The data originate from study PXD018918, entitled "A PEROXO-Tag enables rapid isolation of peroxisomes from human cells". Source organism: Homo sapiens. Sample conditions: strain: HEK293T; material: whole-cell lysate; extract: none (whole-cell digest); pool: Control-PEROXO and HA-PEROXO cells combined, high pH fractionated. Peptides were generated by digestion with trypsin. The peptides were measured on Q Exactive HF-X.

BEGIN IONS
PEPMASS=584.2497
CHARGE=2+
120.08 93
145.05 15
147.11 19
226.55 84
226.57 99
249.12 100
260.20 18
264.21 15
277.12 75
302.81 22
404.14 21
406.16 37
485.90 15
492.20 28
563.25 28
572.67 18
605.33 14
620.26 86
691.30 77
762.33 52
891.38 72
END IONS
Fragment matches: y4 (492.20) | y5 +A (563.25) | y6 +G (620.26) | y7 +A (691.30) | y8 +A (762.33) | y9 +E (891.38) | b2 +FE (277.12) | b3 +E (406.16) | y3-NH3 (404.14) | a2 (249.12) | immonium F (120.08)
Best hit: FEEAAGAAPC[Methylthio]R
How sure: very high
Modified residues: methylthio (MMTS) blocking on C10
Chemical formula: C48H74N14O16S2
Theoretical neutral mass: 1166.4849 Da
Precursor error: -0.0 ppm
Protein match: Transducin beta-like protein 2 (TBL2, Q9Y4P3)
Protein positions: 326-336
Species: Homo sapiens
Stretches of unproven order: F1-E2, A8-R11